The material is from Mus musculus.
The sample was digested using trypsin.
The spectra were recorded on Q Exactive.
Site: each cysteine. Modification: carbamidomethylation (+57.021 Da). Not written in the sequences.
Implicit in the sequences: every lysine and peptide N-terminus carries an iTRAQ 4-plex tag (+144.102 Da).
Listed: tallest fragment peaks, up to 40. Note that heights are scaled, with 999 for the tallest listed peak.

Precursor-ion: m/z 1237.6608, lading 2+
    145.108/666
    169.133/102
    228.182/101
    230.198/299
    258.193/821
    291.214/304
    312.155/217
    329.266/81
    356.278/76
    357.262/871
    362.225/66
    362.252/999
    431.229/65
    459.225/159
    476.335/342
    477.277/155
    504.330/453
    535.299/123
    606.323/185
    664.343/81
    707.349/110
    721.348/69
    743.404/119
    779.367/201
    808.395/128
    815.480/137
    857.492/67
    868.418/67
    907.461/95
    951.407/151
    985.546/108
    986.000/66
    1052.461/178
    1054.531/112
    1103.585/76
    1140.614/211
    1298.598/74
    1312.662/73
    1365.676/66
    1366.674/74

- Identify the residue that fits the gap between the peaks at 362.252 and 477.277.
  Observed difference: 115.025. Matching residue: asparagine (N) with deamidation. Residue mass: 115.027.

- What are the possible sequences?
  1. IVFPVDFVTGDKFDEN[Deamidated]AK (0.99)

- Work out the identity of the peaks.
  y2+ = 362.252; b2+ = 357.262; b1+ = 258.193; intact tag = 145.108; b3+ = 504.330; a3+ = 476.335; y1+ = 291.214; a1+ = 230.198; internal PVD = 312.155; y7+ = 1140.614; y4+ = 606.323; internal FPVD = 459.225; y3+ = 477.277; b6+ = 815.480; internal DKF = 535.299; internal KFDE = 664.343; a2+ = 329.266; y9+ = 1312.662; y5+ = 721.348; y6+ = 868.418; y15++ = 986.000

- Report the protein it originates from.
  Phosphoglycerate kinase 2 (Pgk2, P09041), residues 280 to 297.

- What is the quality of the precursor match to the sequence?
  The m/z calculates to 1237.6626, so the error is -1.4 ppm.

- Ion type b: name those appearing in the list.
  b1, b2, b3 and b6.

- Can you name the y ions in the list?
  y1, y2, y3, y4, y5, y6, y7, y9 and y15.